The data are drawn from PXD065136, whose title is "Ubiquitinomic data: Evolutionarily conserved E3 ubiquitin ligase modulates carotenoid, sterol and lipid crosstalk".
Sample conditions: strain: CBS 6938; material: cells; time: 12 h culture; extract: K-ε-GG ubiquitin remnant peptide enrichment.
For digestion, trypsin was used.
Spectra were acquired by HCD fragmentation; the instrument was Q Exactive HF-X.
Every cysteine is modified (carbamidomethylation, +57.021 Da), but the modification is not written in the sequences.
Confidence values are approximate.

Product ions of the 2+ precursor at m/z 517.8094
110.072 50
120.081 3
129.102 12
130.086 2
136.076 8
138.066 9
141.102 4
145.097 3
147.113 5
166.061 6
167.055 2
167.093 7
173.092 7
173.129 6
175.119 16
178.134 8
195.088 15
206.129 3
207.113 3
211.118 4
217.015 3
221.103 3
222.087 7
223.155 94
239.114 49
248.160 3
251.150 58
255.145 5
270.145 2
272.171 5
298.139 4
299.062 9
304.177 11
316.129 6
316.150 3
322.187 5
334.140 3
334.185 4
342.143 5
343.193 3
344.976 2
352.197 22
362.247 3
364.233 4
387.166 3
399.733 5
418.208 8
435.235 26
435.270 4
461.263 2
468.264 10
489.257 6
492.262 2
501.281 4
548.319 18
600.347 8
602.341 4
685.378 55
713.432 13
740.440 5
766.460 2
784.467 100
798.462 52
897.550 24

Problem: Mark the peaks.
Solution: y1 175.119, y2 272.171, y4 501.281, y5 600.347, y6 713.432, y7 784.467, y8 897.550, b2 251.150, b3 322.187, b4 435.270, y2-17 255.145, y7-18 766.460, b3-18 304.177, a2 223.155, H immonium 110.072

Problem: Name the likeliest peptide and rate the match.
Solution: HIALVQTPR
Probability correct: 99%
Lower-ranked matches: -
Probably co-isolated: THLHIPYR, 2+, precursor 518.79. Ions: b2 239.114, b3 352.197, y3 435.235, b4 489.257, y4 548.319, b5 602.341, y5 685.378, y6 798.462